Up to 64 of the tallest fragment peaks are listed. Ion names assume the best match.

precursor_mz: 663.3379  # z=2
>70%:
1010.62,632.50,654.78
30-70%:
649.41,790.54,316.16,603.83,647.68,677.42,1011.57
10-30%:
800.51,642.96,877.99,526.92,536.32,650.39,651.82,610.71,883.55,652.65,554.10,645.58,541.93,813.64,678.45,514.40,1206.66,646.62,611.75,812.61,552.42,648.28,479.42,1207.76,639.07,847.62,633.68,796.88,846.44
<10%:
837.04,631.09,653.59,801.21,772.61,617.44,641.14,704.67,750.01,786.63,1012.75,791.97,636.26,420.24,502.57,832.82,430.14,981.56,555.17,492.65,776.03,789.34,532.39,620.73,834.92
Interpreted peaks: 316.16 y3 +PVT; 479.42 y4 +Y; 536.32 y5 +G; 649.41 y6 +L; 812.61 y7 +Y; 883.55 y8 +A; 514.40 b5; 677.42 b6 +Y; 790.54 b7 +L; 847.62 b8 +G; 1010.62 b9 +Y; 1206.66 b11 +PV; 654.78 parent-H2O(2+); 650.39 y6 13C; 678.45 b6 13C; 1011.57 b9 13C; 1207.76 b11 13C
Ranked matches:
1. EIAEAYLGYPVT | secure, 99%
Chemical formula: C62H92N12O20
Theoretical neutral mass: 1324.6551 Da
Precursor error: +4.6 ppm
Matched intensity: 44%
Backbone bonds with an ion: 7 of 11
Source protein: Heat shock 70 kDa protein 1A (HSPA1A, P0DMV8)
Location: 129-140
Taxon: Homo sapiens
Precursor neutral mass: 1324.661 Da

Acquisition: Material from Homo sapiens was analysed. For digestion, trypsin was used. Spectra were recorded on LTQ Orbitrap Velos using CID fragmentation. Fragment m/z values are accurate only to about 0.5.